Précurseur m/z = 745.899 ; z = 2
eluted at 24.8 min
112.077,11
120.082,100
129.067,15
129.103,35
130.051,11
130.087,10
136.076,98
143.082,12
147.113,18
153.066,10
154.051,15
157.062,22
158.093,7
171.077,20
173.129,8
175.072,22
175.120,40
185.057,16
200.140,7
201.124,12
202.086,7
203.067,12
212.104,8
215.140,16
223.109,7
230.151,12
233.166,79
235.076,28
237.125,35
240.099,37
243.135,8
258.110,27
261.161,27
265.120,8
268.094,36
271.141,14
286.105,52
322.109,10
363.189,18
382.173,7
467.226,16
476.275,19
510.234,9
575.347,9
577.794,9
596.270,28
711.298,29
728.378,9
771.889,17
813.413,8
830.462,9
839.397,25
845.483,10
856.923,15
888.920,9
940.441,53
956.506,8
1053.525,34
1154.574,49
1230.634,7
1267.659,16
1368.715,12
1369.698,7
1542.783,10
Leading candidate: FLEQQNK(fo)VLDTK (75%)
Measured neutral mass: 1489.783 Da
Fragment assignments:
m/z 147.11: y1 +K
m/z 363.19: y3 +DT
m/z 476.28: y4 +L
m/z 575.35: y5 +V
m/z 845.48: y7 +NK(fo)
m/z 1230.63: y10 +EQQ
m/z 261.16: b2 +FL
m/z 129.10: y1-H2O
m/z 130.09: y1-NH3
m/z 230.15: y2-H2O
m/z 956.51: y8-NH3
m/z 233.17: a2
m/z 120.08: immonium F

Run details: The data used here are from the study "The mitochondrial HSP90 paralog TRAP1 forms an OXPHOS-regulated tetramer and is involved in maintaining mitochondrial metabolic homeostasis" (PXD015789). The material is from Homo sapiens. Sample conditions: strain: HEK293T; material: mitochondrial lysate pull-down; treatment: bait: TRAP1 wild type. The peptides come from proteins digested with trypsin. Fragmentation by HCD; spectra measured on Q Exactive.